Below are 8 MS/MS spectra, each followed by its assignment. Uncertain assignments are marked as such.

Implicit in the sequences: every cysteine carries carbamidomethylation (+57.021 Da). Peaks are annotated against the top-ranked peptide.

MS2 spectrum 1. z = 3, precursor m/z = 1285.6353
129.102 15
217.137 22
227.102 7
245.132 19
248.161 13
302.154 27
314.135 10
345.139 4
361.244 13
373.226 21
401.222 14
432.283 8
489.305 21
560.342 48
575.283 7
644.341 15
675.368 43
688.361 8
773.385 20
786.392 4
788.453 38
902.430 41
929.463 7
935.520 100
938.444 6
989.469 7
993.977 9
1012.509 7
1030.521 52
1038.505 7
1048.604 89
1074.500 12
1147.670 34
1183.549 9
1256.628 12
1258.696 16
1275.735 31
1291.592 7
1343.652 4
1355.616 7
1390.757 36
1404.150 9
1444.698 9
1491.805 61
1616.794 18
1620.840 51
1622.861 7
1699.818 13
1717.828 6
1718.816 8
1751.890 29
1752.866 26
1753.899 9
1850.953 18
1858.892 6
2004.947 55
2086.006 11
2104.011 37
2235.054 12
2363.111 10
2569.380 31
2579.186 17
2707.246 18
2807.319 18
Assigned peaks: 129.102 -> y(1)-H2O, 217.137 -> a(2), 227.102 -> int(PE), 245.132 -> b(2), 248.161 -> y(2), 302.154 -> b(3), 314.135 -> int(PES), 345.139 -> int(TDQ), 361.244 -> y(3), 373.226 -> a(4), 401.222 -> b(4), 432.283 -> y(4), 489.305 -> y(5), 560.342 -> y(6), 644.341 -> b(6), 675.368 -> y(7), 773.385 -> b(7), 788.453 -> y(8), 902.430 -> b(8), 935.520 -> y(9), 938.444 -> b(18)²⁺, 993.977 -> b(19)-H2O²⁺, 1012.509 -> b(9)-H2O, 1030.521 -> b(9), 1048.604 -> y(10), 1147.670 -> y(11), 1256.628 -> b(11), 1258.696 -> y(12)-NH3, 1275.735 -> y(12), 1343.652 -> b(12), 1390.757 -> y(13), 1404.150 -> b(26)²⁺, 1444.698 -> b(13), 1491.805 -> y(14), 1616.794 -> b(15), 1620.840 -> y(15), 1699.818 -> b(16)-H2O, 1717.828 -> b(16), 1751.890 -> y(16), 1850.953 -> y(17), 1858.892 -> b(18)-NH3, 2004.947 -> b(19), 2086.006 -> b(20)-H2O, 2104.011 -> b(20), 2235.054 -> b(21), 2807.319 -> b(26)
Interpretation: MLGVKDEEKPESTTATTGEVMETDQVIFLDAGALTK (prob. 0.99)
Error: -0.3 ppm; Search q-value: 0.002; Source protein: Protein LLP homolog (LOC113508919, A0A7E5X3U0)

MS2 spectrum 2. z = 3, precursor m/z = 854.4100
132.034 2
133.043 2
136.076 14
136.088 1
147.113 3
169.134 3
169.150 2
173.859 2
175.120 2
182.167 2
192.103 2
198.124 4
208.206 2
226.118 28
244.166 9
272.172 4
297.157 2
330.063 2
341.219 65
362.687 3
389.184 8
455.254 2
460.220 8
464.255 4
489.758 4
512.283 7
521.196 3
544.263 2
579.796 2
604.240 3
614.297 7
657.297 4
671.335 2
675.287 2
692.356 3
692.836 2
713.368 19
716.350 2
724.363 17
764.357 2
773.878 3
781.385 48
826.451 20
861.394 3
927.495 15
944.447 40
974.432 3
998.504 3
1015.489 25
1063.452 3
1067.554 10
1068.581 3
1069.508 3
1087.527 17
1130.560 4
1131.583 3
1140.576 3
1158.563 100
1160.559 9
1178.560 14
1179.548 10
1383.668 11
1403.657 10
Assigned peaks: none
Interpretation: no reliable match

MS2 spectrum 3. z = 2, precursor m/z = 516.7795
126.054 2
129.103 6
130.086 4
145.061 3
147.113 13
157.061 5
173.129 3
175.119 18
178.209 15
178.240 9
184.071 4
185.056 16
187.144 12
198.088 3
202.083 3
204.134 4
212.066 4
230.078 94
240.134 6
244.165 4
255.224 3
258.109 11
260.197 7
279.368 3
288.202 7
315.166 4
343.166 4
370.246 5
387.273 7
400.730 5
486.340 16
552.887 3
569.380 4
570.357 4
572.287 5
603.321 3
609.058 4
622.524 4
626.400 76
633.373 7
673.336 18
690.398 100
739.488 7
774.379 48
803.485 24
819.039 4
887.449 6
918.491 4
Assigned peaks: none
Interpretation: no confident match

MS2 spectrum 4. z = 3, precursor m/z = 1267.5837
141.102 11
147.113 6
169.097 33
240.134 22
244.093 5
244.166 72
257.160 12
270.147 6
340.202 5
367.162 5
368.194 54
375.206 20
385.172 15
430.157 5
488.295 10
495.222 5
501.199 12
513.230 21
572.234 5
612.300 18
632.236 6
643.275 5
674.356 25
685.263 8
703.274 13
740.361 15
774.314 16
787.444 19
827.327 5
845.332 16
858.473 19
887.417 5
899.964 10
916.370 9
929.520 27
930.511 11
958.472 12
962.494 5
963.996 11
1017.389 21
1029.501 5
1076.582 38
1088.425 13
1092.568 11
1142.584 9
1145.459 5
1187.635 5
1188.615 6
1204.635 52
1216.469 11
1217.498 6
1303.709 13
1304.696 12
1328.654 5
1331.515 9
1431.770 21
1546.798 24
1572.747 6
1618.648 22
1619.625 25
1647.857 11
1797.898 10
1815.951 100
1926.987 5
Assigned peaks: 141.102 -> int(PA-CO), 147.113 -> y(1), 169.097 -> int(PA), 240.134 -> int(PAA), 244.093 -> int(DQ), 244.166 -> y(2), 270.147 -> int(PAT), 368.194 -> int(PAAQ), 375.206 -> y(3), 385.172 -> int(SAEP), 488.295 -> y(4), 513.230 -> int(PATDQ), 612.300 -> int(PATDQV), 632.236 -> b(7), 674.356 -> y(6), 685.263 -> b(8)-H2O, 703.274 -> b(8), 774.314 -> b(9), 787.444 -> y(7), 858.473 -> y(8), 899.964 -> y(17)-NH3²⁺, 929.520 -> y(9), 963.996 -> y(18)-NH3²⁺, 1017.389 -> b(12), 1076.582 -> y(10), 1088.425 -> b(13), 1145.459 -> b(14), 1187.635 -> y(11)-NH3, 1204.635 -> y(11), 1216.469 -> b(15), 1303.709 -> y(12), 1328.654 -> y(26)²⁺, 1331.515 -> b(16), 1431.770 -> y(13), 1546.798 -> y(14), 1618.648 -> b(19), 1647.857 -> y(15), 1797.898 -> y(17)-H2O, 1815.951 -> y(17), 1926.987 -> y(18)-NH3
Interpretation: AMAGGDEAAGGEAGADSAEPAAQPATDQVQFAALGELMPK (prob. 0.99)
Error: -0.3 ppm; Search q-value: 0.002; Source protein: Fatty acid synthase (LOC113498344, A0A7E5W0P0)

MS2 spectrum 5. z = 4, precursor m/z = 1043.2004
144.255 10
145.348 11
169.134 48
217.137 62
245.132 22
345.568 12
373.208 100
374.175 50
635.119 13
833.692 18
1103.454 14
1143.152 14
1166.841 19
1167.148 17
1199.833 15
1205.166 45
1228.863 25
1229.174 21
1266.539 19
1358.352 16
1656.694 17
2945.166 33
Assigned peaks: 217.137 -> a(2), 245.132 -> b(2), 373.208 -> y(3), 374.175 -> b(3), 1143.152 -> y(29)³⁺, 1166.841 -> y(30)³⁺, 1266.539 -> b(33)³⁺, 1656.694 -> b(15)
Interpretation: LMELANAESQHADMDQDKDDDDADYYRQEVGVEPEK (prob. 0.60)

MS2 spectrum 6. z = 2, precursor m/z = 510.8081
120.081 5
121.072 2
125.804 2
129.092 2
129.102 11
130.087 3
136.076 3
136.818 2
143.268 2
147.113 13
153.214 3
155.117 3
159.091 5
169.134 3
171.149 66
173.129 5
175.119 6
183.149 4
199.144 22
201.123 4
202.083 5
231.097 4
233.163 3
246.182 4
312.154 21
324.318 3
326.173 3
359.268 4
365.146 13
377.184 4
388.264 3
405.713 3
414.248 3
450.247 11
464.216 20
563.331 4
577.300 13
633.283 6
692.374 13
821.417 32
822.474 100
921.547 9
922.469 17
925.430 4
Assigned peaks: 129.102 -> y(1)-H2O, 130.087 -> y(1)-NH3, 136.076 -> imm. Y, 147.113 -> y(1), 171.149 -> a(2), 199.144 -> b(2), 202.083 -> int(SN), 246.182 -> y(2), 359.268 -> y(3), 365.146 -> int(SNY), 377.184 -> int(NYV), 464.216 -> int(VSNY), 822.474 -> y(7), 921.547 -> y(8)
Interpretation: VVSNYVIVK (prob. 0.75)

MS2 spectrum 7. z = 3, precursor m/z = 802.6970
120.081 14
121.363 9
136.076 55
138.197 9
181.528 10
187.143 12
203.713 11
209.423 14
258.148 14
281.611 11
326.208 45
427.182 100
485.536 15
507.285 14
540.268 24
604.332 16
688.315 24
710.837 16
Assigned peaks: none
Interpretation: unassigned

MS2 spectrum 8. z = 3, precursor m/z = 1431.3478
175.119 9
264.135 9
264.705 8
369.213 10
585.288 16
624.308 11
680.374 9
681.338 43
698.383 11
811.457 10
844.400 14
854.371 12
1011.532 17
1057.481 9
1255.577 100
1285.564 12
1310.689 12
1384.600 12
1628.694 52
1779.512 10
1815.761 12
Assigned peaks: 175.119 -> y(1), 369.213 -> int(IPAS), 585.288 -> int(PASITD), 624.308 -> y(5), 681.338 -> y(6), 844.400 -> y(7), 1255.577 -> y(11), 1285.564 -> y(23)²⁺, 1310.689 -> b(12), 1384.600 -> y(12), 1628.694 -> y(14)
Interpretation: WIPASITDIIAEPTTIPATNWADSVDEEPENAYGGYQTR (prob. 0.60)

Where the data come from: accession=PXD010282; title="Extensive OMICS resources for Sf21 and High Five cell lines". Species in the dataset: Spodoptera frugiperda and Trichoplusia ni. The digesting enzyme was trypsin. Note that fragments of known charge are reported as if singly charged.